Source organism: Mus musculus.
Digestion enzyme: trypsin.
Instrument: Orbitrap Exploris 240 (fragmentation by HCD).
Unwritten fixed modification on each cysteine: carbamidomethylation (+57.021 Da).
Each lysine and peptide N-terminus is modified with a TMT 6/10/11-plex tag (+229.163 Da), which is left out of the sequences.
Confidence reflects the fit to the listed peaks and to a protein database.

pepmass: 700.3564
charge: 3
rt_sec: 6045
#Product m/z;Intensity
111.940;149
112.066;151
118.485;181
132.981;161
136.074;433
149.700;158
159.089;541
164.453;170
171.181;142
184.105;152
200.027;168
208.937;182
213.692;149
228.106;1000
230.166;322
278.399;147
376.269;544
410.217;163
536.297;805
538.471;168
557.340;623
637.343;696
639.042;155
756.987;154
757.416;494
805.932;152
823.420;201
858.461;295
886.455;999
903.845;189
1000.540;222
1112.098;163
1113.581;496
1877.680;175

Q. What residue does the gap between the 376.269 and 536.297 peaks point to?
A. A difference of 160.028 is observed; it matches cysteine (C) with carbamidomethylation, residue mass 160.031.

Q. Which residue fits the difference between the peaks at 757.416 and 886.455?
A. The gap amounts to 129.039; the matching residue is glutamate (E) at residue mass 129.043.

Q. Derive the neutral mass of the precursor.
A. 2098.047 Da, the result of (m/z minus 1.00728) times 3.

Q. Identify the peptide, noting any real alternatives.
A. LVDAEELNYWTCK
Confidence: 99%

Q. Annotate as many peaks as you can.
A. immonium Y 136.074 | immonium W 159.089 | tag ion 230.166 | y1 376.269 | y2 536.297 | b3 557.340 | y3 637.343 | b5 757.416 | y4 823.420 | a6 858.461 | b6 886.455 | b8 1113.581

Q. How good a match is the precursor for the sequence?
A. theoretical_mz=700.3676; error=-16.0 ppm.

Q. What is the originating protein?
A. Long-chain-fatty-acid--CoA ligase 6 (Acsl6, Q91WC3), residues 491 to 503.

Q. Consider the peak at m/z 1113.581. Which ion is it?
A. At m/z 1113.581: b8, corresponding to the first 8 residues (LVDAEELN), charge 1+.

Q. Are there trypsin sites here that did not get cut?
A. Missed cleavages: none.